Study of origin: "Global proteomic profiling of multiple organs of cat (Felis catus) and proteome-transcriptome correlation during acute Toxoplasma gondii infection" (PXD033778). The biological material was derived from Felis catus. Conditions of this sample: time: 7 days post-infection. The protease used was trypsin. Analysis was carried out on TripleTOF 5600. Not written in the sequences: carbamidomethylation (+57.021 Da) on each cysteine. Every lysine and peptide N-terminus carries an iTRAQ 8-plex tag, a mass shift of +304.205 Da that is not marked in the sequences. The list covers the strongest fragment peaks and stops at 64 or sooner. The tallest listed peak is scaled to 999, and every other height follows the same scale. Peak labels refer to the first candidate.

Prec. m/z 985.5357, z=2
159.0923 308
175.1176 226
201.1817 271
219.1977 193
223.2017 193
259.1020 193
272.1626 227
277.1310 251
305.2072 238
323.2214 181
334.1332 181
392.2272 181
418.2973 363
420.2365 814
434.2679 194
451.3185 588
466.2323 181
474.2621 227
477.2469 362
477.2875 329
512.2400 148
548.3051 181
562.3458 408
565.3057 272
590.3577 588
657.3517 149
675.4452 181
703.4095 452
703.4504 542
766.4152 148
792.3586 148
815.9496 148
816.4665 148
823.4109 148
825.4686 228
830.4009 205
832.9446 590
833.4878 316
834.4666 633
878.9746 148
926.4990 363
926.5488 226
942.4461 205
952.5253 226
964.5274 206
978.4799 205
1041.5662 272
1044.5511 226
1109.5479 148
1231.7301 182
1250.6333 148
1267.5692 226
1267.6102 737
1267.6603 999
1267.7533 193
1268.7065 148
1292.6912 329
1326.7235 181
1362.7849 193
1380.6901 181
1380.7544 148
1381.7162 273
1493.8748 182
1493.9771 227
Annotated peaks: 175.1176 is y1 +R | 466.2323 is y4 +GYA | 565.3057 is y5 +V | 825.4686 is y7 +FI | 926.4990 is y8 +T | 1267.6102 is y11 +PED | 1380.6901 is y12 +L | 420.2365 is b1 +D | 1044.5511 is b7 | 1292.6912 is b9 +TF | 562.3458 is a3
Call: DGLLPEDTFIVGYAR
Chance of being right: 99%
Other possibilities: nothing close
Modified residues: only the fixed ones
Molecular formula: C83[13C]7H140N21[15N]O27
Error: +5.3 ppm
Explained intensity: 22%
Backbone bonds with an ion: 9 of 14
From protein: Glucose-6-phosphate 1-dehydrogenase (G6PD, A0ABI7VT67)
Protein positions: 98-112
Neutral mass: 1969.057 Da
Order not shown by the fragments: G2-L3, P5-D7, G12-A14